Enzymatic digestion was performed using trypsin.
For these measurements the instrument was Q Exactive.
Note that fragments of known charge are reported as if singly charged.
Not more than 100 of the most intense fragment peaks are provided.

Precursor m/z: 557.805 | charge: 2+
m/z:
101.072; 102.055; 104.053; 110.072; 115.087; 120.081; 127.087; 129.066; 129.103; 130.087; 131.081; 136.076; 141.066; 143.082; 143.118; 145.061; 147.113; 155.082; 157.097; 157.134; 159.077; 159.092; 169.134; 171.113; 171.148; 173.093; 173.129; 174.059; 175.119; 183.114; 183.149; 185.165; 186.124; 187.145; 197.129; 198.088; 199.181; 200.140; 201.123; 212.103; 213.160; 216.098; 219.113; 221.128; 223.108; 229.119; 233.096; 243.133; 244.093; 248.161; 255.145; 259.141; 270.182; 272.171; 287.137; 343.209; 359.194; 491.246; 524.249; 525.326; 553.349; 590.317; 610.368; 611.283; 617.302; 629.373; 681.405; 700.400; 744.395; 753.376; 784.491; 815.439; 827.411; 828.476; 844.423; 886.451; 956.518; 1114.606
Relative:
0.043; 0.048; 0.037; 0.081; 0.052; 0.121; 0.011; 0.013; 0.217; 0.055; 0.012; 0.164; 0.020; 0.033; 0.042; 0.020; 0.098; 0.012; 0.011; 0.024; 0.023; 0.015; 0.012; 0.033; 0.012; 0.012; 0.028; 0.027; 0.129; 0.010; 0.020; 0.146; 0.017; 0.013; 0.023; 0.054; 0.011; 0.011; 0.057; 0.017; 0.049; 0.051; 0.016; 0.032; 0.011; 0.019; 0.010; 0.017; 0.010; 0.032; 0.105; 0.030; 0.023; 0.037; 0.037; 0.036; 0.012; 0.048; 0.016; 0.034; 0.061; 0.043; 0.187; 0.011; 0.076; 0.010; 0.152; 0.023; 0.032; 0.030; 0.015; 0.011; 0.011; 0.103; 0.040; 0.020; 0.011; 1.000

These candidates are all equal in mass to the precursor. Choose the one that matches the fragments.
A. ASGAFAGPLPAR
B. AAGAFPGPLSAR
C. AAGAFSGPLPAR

ASGAFAGPLPAR, candidate A. Series b and y, matched ions: 9 for A, 2 for B and 5 for C.

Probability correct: 0.98
Interpreted peaks: y1 +R = 175.119, y3 +PA = 343.209, y5 +PL = 553.349, y6 +G = 610.368, y7 +A = 681.405, y8 +F = 828.476, b2 +AS = 159.077, b3 +G = 216.098, b4 +A = 287.137, b2-H2O = 141.066, b3-H2O = 198.088, a2 = 131.081, a4 = 259.141, prec = 1114.606, F immonium = 120.081